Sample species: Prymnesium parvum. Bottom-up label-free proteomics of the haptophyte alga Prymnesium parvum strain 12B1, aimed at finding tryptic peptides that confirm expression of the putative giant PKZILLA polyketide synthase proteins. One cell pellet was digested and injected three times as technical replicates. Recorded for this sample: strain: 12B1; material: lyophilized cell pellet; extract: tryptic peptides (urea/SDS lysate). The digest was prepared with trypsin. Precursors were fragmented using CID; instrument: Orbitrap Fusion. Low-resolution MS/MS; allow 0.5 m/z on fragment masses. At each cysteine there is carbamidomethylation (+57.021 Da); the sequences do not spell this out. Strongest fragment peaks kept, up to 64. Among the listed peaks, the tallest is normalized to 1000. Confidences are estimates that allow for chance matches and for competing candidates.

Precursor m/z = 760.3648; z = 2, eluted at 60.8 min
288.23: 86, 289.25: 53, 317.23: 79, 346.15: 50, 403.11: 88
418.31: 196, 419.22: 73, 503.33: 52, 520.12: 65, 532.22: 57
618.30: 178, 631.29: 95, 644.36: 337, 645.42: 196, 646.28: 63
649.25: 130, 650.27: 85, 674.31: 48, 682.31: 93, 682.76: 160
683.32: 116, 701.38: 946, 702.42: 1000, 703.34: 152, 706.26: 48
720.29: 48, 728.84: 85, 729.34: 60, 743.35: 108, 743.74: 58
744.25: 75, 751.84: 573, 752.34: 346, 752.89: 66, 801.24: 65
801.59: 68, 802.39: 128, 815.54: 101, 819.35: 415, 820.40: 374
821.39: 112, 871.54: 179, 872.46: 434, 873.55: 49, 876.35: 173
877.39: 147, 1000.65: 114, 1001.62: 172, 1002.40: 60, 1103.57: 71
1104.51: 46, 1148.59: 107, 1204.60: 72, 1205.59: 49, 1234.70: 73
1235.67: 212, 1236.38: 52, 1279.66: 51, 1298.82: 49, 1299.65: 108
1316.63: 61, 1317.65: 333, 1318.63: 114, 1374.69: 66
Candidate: GVESM(+15.99)EGLGPETLGK
P(correct): 0.99
Chemical formula: C63H106N16O25S | Calculated mass: 1518.7236 Da | Explained intensity: 44% | Bonds covered: 10 of 14 | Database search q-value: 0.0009 | From protein: Uncharacterized protein (AB1Y20_005366, A0AB34J3Y5) | Taxon: Prymnesium parvum | Cleavage: one end was not made by the enzyme
Peak assignments: 317.23 -> y3; 418.31 -> y4; 419.22 -> y4 13C; 520.12 -> b5; 618.30 -> y12²⁺; 631.29 -> b6-H2O; 644.36 -> y6; 649.25 -> b6; 682.31 -> y13²⁺; 683.32 -> y7-H2O; 701.38 -> y7; 706.26 -> b7; 751.84 -> p-H2O²⁺; 752.34 -> p-NH3²⁺; 801.24 -> b8-H2O; 819.35 -> b8; 871.54 -> y9; 876.35 -> b9; 1000.65 -> y10; 1234.70 -> y12; 1316.63 -> b13